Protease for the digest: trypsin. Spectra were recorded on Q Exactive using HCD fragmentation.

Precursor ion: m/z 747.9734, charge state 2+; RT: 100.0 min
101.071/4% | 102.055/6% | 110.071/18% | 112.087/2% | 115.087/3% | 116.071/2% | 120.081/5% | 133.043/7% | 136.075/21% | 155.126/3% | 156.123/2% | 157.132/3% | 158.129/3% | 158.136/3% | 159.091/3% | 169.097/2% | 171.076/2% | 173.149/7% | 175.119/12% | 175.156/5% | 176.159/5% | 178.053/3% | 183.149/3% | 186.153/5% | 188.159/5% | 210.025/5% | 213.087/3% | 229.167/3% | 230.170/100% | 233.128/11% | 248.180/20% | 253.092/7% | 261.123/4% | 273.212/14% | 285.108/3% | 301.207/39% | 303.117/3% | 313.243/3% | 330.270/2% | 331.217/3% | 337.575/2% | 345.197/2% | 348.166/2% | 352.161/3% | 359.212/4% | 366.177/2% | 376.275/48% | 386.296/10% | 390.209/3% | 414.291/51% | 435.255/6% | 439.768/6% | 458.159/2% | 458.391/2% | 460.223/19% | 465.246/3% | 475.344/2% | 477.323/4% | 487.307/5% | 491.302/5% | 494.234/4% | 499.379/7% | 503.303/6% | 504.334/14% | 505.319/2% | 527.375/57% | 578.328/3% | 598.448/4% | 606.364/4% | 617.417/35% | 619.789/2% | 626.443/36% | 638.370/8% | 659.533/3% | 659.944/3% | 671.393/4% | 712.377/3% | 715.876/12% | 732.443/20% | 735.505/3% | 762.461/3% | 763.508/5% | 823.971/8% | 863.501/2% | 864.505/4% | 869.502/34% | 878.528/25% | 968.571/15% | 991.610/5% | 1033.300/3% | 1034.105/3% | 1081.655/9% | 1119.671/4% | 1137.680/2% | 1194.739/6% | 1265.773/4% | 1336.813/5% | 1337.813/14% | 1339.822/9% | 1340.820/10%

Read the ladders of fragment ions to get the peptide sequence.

For the precursor at m/z 747.9734 in charge state 2+, the neutral mass is 1493.932 Da.

y fragments, read from the C-terminus, starting with one water and one proton (19.018):
y1 376.275: +357.257 = K(+229.16)
y2 504.334: +128.059 = Q
y3 617.417: +113.083 = L/I
y4 732.443: +115.026 = D
y5 869.502: +137.059 = H
y6 968.571: +99.069 = V
y7 1081.655: +113.084 = L/I
y8 1194.739: +113.084 = L/I
Mass difference, last y ion to MH+: 300.20 = A with the terminal +229.16

b ladder as read from the N-terminus, with a proton (1.007) as the base:
b1 301.207: +300.200 = A with the terminal +229.16
b2 414.291: +113.084 = L/I
b3 527.375: +113.084 = L/I
b4 626.443: +99.068 = V
b5 763.508: +137.065 = H
b6 878.528: +115.020 = D
b7 991.610: +113.082 = L/I
b8 1119.671: +128.061 = Q
From the last b ion up to MH+ less water: 357.26 = K(+229.16)

With a calculated mass of 1493.934 Da, [TMT6plex]-ALLVHDLQK[TMT6plex] is the matched peptide. The ladders do not distinguish L from I.

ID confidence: confident, 99%
Fragment matches:
* 230.17 = intact tag
* 527.38 = b3
* 414.29 = b2
* 376.28 = y1
* 301.21 = b1
* 626.44 = b4
* 617.42 = y3
* 869.50 = y5
* 878.53 = b6
* 732.44 = y4
* 110.07 = imm. H
* 968.57 = y6
* 504.33 = y2
* 273.21 = a1
* 386.30 = a2
* 1081.66 = y7
* 499.38 = a3
* 253.09 = internal HD
* 435.26 = y5 2+
* 439.77 = b6 2+
* 1194.74 = y8
* 763.51 = b5
* 991.61 = b7
* 487.31 = y2-NH3
* 1119.67 = b8
* 598.45 = a4
* 494.23 = internal HDLQ
* 101.07 = imm. Q
* 735.51 = a5
* 465.25 = internal LVHD
* 352.16 = internal VHD
* 366.18 = internal HDL